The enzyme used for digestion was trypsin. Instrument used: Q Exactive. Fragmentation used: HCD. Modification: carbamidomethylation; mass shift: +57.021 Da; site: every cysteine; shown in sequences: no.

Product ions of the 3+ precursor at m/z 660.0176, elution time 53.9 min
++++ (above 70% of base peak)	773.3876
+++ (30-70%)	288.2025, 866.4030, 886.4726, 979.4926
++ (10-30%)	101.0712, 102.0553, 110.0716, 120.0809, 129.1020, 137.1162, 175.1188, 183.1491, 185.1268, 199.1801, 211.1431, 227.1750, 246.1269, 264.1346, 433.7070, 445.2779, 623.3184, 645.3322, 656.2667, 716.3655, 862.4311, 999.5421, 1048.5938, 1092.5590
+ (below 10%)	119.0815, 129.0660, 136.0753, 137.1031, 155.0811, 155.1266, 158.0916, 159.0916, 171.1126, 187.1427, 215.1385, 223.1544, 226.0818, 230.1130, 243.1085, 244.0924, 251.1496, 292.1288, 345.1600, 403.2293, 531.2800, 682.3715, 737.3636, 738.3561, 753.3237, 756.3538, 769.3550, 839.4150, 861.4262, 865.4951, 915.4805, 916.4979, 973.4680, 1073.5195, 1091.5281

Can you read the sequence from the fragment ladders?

At charge 3+, a precursor m/z of 660.0176 gives a neutral mass of 1977.031 Da.

y series, reading in from the C-terminus, initial value water plus a proton (19.018):
y1 175.1188: +156.1010 = R
y2 288.2025: +113.0837 = L/I
y3 403.2293: +115.0268 = D
y4 531.2800: +128.0507 = Q
y5 645.3322: +114.0522 = N
y6 716.3655: +71.0333 = A
y7 773.3876: +57.0221 = G
y8 886.4726: +113.0850 = L/I
y9 999.5421: +113.0695 = L/I
Difference between MH+ and the last y ion: 978.50 = a gap, not read here

The b series is read from the N-terminus and starts from a proton (1.007):
b2 211.1431: +210.1358 = a gap that may be L/I + P (this step gives no order)
b(n) 623.3184: +412.1753 = a gap, not read here
b(n) 737.3636: +114.0452 = N
b(n) 866.4030: +129.0394 = E
b(n) 979.4926: +113.0896 = L/I
b(n) 1092.5590: +113.0664 = L/I

Together the steps give {210.1358}{412.1753}NELLLGANQDLR, with each open stretch written as its mass. I and L are not distinguished.

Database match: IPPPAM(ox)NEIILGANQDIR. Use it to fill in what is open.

The gap of 210.1358 is IP, calculated 210.137.
The gap of 412.1753 is PPAM(ox), calculated 412.178.
The peptide's calculated mass is 1977.035 Da.

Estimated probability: 0.99
Identified fragments: y_1+ 175.1188 | y_2+ 288.2025 | y_3+ 403.2293 | y_4+ 531.2800 | y_5+ 645.3322 | y_6+ 716.3655 | y_7+ 773.3876 | y_8+ 886.4726 | y_9+ 999.5421 | b_2+ 211.1431 | b_6+ 623.3184 | b_7+ 737.3636 | b_8+ 866.4030 | b_9+ 979.4926 | b_10+ 1092.5590 | y_1-NH3+ 158.0916 | y_7-NH3+ 756.3538 | a_2+ 183.1491 | int. GA 129.0660 | int. LG 171.1126 | int. II-CO 199.1801 | int. NE-H2O 226.0818 | int. II 227.1750 | int. NQ 243.1085 | int. NE 244.0924 | int. PPAM(ox)NE 656.2667 | Q immonium 101.0712 | E immonium 102.0553